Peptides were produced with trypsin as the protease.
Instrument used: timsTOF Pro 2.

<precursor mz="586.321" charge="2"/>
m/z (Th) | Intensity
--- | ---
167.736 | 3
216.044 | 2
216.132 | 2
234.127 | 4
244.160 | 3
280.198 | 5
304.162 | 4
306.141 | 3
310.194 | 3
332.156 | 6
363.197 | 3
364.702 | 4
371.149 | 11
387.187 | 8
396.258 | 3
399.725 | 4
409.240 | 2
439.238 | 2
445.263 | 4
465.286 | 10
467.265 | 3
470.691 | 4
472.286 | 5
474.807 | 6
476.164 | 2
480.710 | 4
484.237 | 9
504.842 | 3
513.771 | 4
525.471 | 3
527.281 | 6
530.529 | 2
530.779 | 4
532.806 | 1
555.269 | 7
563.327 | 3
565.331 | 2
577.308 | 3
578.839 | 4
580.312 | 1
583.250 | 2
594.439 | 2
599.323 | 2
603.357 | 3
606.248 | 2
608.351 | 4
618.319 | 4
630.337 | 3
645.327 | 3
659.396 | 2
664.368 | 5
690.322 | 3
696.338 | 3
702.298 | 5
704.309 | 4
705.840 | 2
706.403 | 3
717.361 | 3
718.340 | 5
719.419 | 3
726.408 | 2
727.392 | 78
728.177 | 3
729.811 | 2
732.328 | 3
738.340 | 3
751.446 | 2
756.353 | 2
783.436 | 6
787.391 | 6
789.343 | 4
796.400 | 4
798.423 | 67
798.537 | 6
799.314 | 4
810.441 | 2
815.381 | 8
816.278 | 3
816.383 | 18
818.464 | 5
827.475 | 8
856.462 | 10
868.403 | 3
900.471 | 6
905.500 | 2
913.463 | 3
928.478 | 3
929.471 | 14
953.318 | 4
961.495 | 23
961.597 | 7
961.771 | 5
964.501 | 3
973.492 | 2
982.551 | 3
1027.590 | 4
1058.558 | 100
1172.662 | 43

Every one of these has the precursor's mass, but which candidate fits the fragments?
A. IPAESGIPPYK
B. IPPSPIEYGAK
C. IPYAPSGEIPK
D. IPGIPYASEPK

Option: C; peptide: IPYAPSGEIPK. How many b and y ions match? 3 for A, 2 for B, 8 for C and 3 for D.

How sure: confident
Peak assignments:
y2+	244.160
PYA internal	332.156
SGEI internal	387.187
y8++	399.725
PSGEI internal	484.237
parent-H2O++	577.308
y6+	630.337
y7+	727.392
a8+	787.391
y8+	798.423
b8+	815.381
a9+	900.471
b9+	928.478
y9+	961.495
y10+	1058.558